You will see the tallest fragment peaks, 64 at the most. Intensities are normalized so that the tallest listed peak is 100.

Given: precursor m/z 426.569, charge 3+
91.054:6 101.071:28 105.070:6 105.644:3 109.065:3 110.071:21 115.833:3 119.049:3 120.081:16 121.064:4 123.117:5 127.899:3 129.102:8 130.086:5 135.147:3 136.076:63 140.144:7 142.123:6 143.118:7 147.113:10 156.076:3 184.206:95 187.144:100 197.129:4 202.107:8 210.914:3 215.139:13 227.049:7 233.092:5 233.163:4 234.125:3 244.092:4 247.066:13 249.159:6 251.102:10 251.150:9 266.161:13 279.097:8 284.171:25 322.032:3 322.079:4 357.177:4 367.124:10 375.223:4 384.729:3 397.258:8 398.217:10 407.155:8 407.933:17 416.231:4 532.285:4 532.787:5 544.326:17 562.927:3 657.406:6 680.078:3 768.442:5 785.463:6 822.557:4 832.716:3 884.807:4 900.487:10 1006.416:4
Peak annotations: 147.113: y1 +K, 284.171: y2 +H, 397.258: y3 +I, 544.326: y4 +F, 657.406: y5 +I, 785.463: y6 +Q, 900.487: y7 +D, 532.285: y8²⁺ +Y, 215.139: b2 +TL, 129.102: y1-H2O, 130.086: y1-NH3, 266.161: y2-H2O, 768.442: y6-NH3, 384.729: y6-NH3²⁺, 197.129: b2-H2O, 187.144: a2, 244.092: internal DQ, 251.102: internal YD-CO, 251.150: internal IH, 279.097: internal YD, 357.177: internal DQI, 398.217: internal FIH, 407.155: internal YDQ, 101.071: imm. Q, 110.071: imm. H, 120.081: imm. F, 136.076: imm. Y, 532.787: y8²⁺+i
Top hit: TLYDQIFIHK
Probability correct: 99%
Modified residues: none; Cleavages seen: 8 of 9

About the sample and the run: The protein sample was treated with trypsin for digestion. MS/MS on Q Exactive, fragmentation by HCD.